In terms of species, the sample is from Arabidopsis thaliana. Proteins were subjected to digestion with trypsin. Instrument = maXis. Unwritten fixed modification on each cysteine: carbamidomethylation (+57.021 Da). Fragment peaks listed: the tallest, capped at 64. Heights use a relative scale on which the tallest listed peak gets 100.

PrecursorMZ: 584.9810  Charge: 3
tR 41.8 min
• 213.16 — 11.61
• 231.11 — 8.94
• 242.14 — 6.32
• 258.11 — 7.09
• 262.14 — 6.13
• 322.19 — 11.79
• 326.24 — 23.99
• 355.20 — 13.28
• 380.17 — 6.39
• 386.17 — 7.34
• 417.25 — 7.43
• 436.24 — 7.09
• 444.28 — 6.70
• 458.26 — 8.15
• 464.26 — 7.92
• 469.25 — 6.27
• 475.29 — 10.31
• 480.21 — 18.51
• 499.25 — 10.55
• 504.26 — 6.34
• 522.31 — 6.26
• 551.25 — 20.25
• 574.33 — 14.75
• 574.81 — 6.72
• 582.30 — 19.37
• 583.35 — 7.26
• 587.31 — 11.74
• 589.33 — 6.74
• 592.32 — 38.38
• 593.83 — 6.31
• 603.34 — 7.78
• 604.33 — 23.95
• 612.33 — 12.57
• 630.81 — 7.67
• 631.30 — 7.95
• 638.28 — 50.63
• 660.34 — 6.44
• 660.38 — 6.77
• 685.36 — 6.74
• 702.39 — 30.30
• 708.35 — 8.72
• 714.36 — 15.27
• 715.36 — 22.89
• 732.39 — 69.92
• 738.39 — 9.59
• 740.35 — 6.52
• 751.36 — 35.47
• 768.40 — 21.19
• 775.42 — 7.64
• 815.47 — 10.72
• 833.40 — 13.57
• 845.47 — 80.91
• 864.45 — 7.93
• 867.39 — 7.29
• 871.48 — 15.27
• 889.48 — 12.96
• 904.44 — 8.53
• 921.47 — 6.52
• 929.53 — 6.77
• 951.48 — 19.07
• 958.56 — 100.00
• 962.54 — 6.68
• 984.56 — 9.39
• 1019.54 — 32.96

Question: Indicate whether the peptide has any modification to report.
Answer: None.

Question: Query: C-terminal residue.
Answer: That is lysine (K).

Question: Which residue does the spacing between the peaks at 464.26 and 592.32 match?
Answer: Taking the difference yields 128.06, in agreement with glutamine (Q), residue mass 128.06.

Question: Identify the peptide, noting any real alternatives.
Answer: LVNHQPLSILSASMDK
Certainty: confident

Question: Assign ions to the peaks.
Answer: b2 213.16; y2 262.14; int. NHQ 380.17; b8-H2O^2+ 436.24; b4 464.26; y4 480.21; y5 551.25; b5 592.32; y6 638.28; y7 751.36; y8 864.45; b8-H2O 871.48; b8 889.48; y9 951.48; b9-H2O 984.56